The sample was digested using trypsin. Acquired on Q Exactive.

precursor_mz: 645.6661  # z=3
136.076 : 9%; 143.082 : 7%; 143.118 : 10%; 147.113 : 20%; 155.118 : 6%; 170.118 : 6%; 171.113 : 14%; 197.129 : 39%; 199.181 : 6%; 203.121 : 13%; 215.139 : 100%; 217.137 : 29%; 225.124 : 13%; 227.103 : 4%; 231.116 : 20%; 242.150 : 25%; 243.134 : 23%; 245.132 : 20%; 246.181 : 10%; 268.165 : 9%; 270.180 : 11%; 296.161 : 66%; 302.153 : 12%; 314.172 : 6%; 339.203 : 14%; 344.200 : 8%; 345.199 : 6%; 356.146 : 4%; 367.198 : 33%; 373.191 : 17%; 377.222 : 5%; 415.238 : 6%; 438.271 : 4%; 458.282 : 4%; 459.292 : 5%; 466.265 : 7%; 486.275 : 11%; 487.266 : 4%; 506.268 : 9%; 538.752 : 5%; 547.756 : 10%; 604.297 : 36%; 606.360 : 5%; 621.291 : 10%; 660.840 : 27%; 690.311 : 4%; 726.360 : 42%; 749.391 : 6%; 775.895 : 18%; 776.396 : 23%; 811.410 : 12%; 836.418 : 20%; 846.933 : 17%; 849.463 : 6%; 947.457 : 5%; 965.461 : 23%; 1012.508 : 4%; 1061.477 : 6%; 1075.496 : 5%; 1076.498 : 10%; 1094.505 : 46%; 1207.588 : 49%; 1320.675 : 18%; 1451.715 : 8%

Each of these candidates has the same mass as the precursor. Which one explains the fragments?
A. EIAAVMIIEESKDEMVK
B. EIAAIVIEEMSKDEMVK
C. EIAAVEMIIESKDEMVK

The peptide is EIAAVMIIEESKDEMVK (A).

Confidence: 0.99
Annotated peaks:
- 143.08: internal-AA
- 143.12: internal-AV-28
- 147.11: y1
- 171.11: internal-AV
- 203.12: internal-VM-28
- 215.14: a2
- 217.14: internal-MI-28
- 225.12: b2-18
- 231.12: internal-VM
- 242.15: internal-AAV
- 243.13: b2
- 245.13: internal-MI
- 246.18: y2
- 296.16: b3-18
- 302.15: internal-AVM
- 314.17: b3
- 344.20: internal-VMI
- 367.20: b4-18
- 373.19: internal-AAVM
- 377.22: y3
- 415.24: internal-AVMI
- 466.27: b5-18
- 487.27: internal-MIIE
- 506.27: y4
- 538.75: y9-18^2
- 547.76: y9^2
- 604.30: y10^2
- 621.29: y5
- 660.84: y11^2
- 726.36: y12^2
- 749.39: y6
- 775.90: y13^2
- 776.40: y13^2 iso1
- 811.41: y14^2
- 836.42: y7
- 846.93: y15^2
- 947.46: y8-18
- 965.46: y8
- 1076.50: y9-18
- 1094.51: y9
- 1207.59: y10
- 1320.68: y11
- 1451.72: y12